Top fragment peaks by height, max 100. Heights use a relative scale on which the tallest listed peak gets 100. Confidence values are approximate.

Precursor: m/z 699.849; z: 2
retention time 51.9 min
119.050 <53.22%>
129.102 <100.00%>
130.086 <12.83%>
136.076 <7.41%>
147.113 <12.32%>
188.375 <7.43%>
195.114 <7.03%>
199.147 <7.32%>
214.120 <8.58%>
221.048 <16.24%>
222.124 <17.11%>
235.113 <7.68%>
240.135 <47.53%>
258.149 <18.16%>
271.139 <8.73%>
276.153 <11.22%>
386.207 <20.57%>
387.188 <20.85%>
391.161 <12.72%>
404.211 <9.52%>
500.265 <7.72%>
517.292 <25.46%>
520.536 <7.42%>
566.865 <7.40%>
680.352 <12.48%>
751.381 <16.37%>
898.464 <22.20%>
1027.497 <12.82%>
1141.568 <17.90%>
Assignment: EKNEFAYLQEK
Posterior probability: 0.99
Intensity explained: 70% | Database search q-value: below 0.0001 | Protein: Regulatory protein MsrR (SP_1368, A0A0H2UQH2) | Protein positions: 29-39 | Neutral mass: 1397.683 Da
Fragment ions:
- 147.113: y1
- 276.153: y2
- 404.211: y3
- 517.292: y4
- 680.352: y5
- 751.381: y6
- 898.464: y7
- 1027.497: y8
- 1141.568: y9
- 258.149: b2
- 129.102: y1-H2O
- 130.086: y1-NH3
- 386.207: y3-H2O
- 387.188: y3-NH3
- 500.265: y4-NH3
- 240.135: b2-H2O
- 136.076: imm Y

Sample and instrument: The sample was prepared from Streptococcus pneumoniae TIGR4. Recorded for this sample: strain: TIGR4; material: purified 70S ribosome; genotype: wild type; extract: in-gel trypsin digest, three gel slices. The digest was prepared with trypsin. Spectra were acquired on Q Exactive HF.